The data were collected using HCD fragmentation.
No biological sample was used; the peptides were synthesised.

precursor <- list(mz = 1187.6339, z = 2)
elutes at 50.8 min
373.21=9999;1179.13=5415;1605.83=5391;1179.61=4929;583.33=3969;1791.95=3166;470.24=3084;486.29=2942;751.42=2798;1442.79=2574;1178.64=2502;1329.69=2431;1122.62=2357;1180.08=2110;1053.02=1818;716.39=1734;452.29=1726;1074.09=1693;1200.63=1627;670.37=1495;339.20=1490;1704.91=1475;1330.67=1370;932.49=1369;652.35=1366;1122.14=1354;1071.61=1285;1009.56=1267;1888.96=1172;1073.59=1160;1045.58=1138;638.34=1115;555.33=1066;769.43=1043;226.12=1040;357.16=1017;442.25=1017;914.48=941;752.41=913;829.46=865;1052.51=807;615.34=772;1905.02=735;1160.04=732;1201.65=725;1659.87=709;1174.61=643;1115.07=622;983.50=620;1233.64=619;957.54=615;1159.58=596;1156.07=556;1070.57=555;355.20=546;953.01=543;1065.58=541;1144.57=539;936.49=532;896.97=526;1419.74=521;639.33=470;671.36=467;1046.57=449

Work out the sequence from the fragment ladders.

For the precursor at m/z 1187.6339 in charge state 2+, the neutral mass is 2373.253 Da.

Series: y; read from: C-terminus; start: water plus a proton (19.018):
y? 373.21: +354.19 = residues left unassigned
y? 486.29: +113.08 = L/I
y? 615.34: +129.05 = E
y? 716.39: +101.05 = T
y? 829.46: +113.07 = L/I
y? 1071.61: +242.15 = tentatively K + N, order unknown
y? 1329.69: +258.08 = possibly E + E
y? 1442.79: +113.10 = L/I
y? 1605.83: +163.04 = Y
y? 1704.91: +99.08 = V
y? 1791.95: +87.04 = S
y? 1905.02: +113.07 = L/I
From the final y ion to the whole peptide (MH+): 469.24 = residues left unassigned

b fragments, read from the N-terminus, starting with one proton (1.007):
b? 357.16: +356.15 = residues left unassigned
b? 470.24: +113.08 = L/I
b? 583.33: +113.09 = L/I
b? 670.37: +87.04 = S
b? 769.43: +99.06 = V
b? 932.49: +163.06 = Y
b? 1045.58: +113.09 = L/I
b? 1174.61: +129.03 = E
b? 1888.96: +714.35 = residues left unassigned

Joining the ladders at b 1174.61 and y 1071.61: 129.05 = E

Putting the steps together: [356.15 Da]LLSVYLEE[242.15 Da]LTEL[354.19 Da]. This is not a full sequence. L is written for L/I.

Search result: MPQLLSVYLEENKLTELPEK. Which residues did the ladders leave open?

The gap of 356.15 is MPQ, calculated 356.152.
The gap of 242.15 is NK, calculated 242.138.
The gap of 354.19 is PEK, calculated 354.190.
Peptide mass: 2373.250 Da (calculated).

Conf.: confident
Labelled peaks: 373.21 -> y3 | 1179.13 -> parent-NH3^2+ | 1605.83 -> y13 | 583.33 -> b5 | 1791.95 -> y15 | 470.24 -> b4 | 486.29 -> y4 | 751.42 -> b7-H2O | 1442.79 -> y12 | 1178.64 -> parent-H2O^2+ | 1329.69 -> y11 | 716.39 -> y6 | 452.29 -> int PQLL | 1074.09 -> y18^2+ 13C | 1200.63 -> y10 | 670.37 -> b6 | 339.20 -> int PQL | 1704.91 -> y14 | 932.49 -> b8 | 652.35 -> b6-H2O | 1071.61 -> y9 | 1009.56 -> y17^2+ | 1888.96 -> b16 | 1073.59 -> y18^2+ | 1045.58 -> b9 | 555.33 -> a5 | 769.43 -> b7 | 226.12 -> int PQ | 357.16 -> b3 | 442.25 -> a4 | 914.48 -> b8-H2O | 752.41 -> b7-NH3 | 829.46 -> y7 | 615.34 -> y5 | 1905.02 -> y16 | 1174.61 -> b10 | 355.20 -> y3-H2O | 953.01 -> y16^2+ | 936.49 -> b16-NH3^2+